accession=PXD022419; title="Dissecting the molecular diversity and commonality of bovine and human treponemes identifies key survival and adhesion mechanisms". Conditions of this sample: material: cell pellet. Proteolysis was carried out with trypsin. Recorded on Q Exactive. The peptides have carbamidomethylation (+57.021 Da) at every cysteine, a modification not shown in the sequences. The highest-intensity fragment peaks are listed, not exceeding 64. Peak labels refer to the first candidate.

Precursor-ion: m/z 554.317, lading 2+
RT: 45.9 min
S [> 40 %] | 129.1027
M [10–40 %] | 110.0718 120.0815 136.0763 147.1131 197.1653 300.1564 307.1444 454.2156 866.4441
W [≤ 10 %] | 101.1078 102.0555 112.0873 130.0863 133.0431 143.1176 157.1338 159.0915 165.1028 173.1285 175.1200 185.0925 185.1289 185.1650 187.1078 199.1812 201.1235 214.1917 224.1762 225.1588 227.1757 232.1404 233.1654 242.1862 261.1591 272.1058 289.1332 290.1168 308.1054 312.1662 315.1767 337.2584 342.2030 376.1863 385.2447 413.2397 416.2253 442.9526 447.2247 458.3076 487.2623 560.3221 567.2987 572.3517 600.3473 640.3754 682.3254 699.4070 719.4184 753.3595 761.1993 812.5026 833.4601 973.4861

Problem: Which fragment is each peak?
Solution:
| m/z | ion |
|---|---|
| 147.1131 | y1 +K |
| 307.1444 | y2 +C |
| 454.2156 | y3 +F |
| 567.2987 | y4 +L |
| 682.3254 | y5 +D |
| 753.3595 | y6 +A |
| 866.4441 | y7 +I |
| 242.1862 | b2 +KI |
| 129.1027 | y1-H2O |
| 130.0863 | y1-NH3 |
| 289.1332 | y2-H2O |
| 290.1168 | y2-NH3 |
| 224.1762 | b2-H2O |
| 225.1588 | b2-NH3 |
| 337.2584 | b3-H2O |
| 101.1078 | a1 |
| 214.1917 | a2 |
| 300.1564 | internal IAD |
| 376.1863 | internal DLF |
| 413.2397 | internal IIAD |
| 447.2247 | internal ADLF |
| 120.0815 | imm(F) |
| 133.0431 | imm(C(cam)) |

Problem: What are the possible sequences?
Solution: KIIADLFCK
Estimated probability: 0.99
Further peaks fit a co-eluting peptide: M[+15.9949]ENFNLIGR, charge 2, m/z 555.27; its peaks: y1 175.1200, y2 232.1404, y4 458.3076, y5 572.3517, y6 719.4184, y7 833.4601